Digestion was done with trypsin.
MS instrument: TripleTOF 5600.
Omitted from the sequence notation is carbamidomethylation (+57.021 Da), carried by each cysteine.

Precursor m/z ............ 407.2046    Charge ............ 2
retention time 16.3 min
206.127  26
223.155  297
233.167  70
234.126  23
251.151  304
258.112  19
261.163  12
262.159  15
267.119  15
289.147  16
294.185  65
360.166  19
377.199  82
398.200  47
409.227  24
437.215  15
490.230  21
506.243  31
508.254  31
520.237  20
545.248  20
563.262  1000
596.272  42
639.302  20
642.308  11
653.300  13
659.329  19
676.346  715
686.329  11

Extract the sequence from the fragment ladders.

The 2+ precursor ion, m/z 407.2046, has neutral mass 812.395 Da.

y ions read from the C-terminal end; the starting point is water plus a proton (19.018):
y? 377.199: +358.181 = an open gap
y? 506.243: +129.044 = E
y? 563.262: +57.019 = G
y? 676.346: +113.084 = L/I
Taking the last y ion from MH+ leaves 137.06 = H

The b series is read from the N-terminus and starts from a proton (1.007):
b2 251.151: +250.144 = a gap consistent with H + L/I
b? 437.215: +186.064 = a gap consistent with W, or A + D, or E + G
b? 508.254: +71.039 = A
b? 639.302: +131.048 = M
The whole peptide (MH+ - H2O) lies 156.09 above the last b ion, matching R

The peptide comes out as HLGEAMR, calculated mass 812.396 Da. These steps cannot tell L from I.

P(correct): 99%
Ions assigned: 563.26 y5; 676.35 y6; 251.15 b2; 223.16 a2; 377.20 y3; 398.20 p-H2O++; 508.25 b5; 506.24 y4; 545.25 y5-H2O; 639.30 b6; 659.33 y6-NH3; 360.17 y3-NH3; 437.22 b4